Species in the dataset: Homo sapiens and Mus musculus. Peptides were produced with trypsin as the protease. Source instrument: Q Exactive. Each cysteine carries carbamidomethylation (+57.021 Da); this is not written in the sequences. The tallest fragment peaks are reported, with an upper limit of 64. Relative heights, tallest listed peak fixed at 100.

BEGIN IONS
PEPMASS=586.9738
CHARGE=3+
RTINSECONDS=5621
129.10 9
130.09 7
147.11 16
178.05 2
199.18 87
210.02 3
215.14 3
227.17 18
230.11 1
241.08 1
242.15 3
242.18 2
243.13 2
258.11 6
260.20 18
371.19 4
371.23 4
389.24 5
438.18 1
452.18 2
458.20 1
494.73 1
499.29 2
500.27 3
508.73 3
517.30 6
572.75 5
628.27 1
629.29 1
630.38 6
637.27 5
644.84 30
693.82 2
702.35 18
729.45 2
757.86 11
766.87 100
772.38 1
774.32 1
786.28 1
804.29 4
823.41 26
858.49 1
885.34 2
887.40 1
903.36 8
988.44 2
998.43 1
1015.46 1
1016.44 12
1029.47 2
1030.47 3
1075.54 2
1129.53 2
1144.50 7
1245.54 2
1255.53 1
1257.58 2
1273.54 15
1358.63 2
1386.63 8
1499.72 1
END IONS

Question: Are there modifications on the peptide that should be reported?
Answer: No modification to report.

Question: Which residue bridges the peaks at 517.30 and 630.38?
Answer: The match is leucine or isoleucine (L/I): gap 113.08, residue mass 113.08.

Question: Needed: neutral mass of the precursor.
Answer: 1757.900 Da; that is (m/z − 1.00728) times 3.

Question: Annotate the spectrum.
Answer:
147.11  y1
260.20  y2
389.24  y3
517.30  y4
630.38  y5
729.45  y6
858.49  y7
1075.54  y9
644.84  y11^2
702.35  y12^2
766.87  y13^2
823.41  y14^2
227.17  b2
1129.53  b10
1499.72  b13
129.10  y1-18
130.09  y1-17
242.18  y2-18
371.23  y3-18
499.29  y4-18
500.27  y4-17
757.86  y13-18^2
199.18  a2
215.14  int IE-28
230.11  int QE-28
242.15  int IQ
243.13  int IE
258.11  int QE
371.19  int IQE
458.20  int EDGR

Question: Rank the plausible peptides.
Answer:
1) LIEDGRGCEVIQEIK: secure, 99%